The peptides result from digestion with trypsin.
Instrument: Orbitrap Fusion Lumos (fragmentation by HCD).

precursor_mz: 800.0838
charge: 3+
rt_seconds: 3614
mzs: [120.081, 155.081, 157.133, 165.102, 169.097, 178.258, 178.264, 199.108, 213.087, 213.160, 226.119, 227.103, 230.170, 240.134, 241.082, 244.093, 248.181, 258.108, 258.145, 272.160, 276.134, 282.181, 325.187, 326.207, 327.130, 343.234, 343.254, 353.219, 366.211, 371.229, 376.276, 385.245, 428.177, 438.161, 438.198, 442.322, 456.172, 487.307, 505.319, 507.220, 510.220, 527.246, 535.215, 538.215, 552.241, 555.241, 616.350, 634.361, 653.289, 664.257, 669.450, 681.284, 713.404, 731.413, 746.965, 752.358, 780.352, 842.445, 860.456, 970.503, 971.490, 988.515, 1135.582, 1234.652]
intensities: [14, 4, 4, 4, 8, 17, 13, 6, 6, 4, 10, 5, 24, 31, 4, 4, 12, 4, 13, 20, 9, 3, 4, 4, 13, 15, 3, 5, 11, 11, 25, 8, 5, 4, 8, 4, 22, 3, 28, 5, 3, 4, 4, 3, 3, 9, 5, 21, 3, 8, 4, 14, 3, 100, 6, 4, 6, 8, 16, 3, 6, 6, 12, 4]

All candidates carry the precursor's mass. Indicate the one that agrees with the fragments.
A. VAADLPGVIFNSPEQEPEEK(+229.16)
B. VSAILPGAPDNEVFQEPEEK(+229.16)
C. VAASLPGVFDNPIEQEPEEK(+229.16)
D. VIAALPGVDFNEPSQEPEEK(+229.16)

The answer is B, VSAILPGAPDNEVFQEPEEK(+229.16). The number of matched b and y ions is 7 for A, 11 for B, 7 for C and 8 for D.

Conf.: 99%
Labelled peaks: 120.081 -> imm(F), 155.081 -> PG internal, 169.097 -> b2-H2O, 199.108 -> EP-CO internal, 213.087 -> PD internal, 226.119 -> PGA internal, 227.103 -> EP internal, 230.170 -> tag ion, 240.134 -> b3-H2O, 244.093 -> NE internal, 258.108 -> QE internal, 258.145 -> b3, 272.160 -> SAI internal, 276.134 -> FQ internal, 327.130 -> PDN internal, 343.234 -> a4, 353.219 -> b4-H2O, 366.211 -> y4++, 371.229 -> b4, 376.276 -> y1, 385.245 -> SAIL internal, 438.198 -> PGAPD internal, 456.172 -> PDNE internal, 487.307 -> y2-H2O, 505.319 -> y2, 552.241 -> PGAPDN internal, 555.241 -> PDNEV internal, 616.350 -> y3-H2O, 634.361 -> y3, 713.404 -> y4-H2O, 731.413 -> y4, 842.445 -> y5-H2O, 860.456 -> y5, 970.503 -> y6-H2O, 971.490 -> y6-NH3, 988.515 -> y6, 1135.582 -> y7, 1234.652 -> y8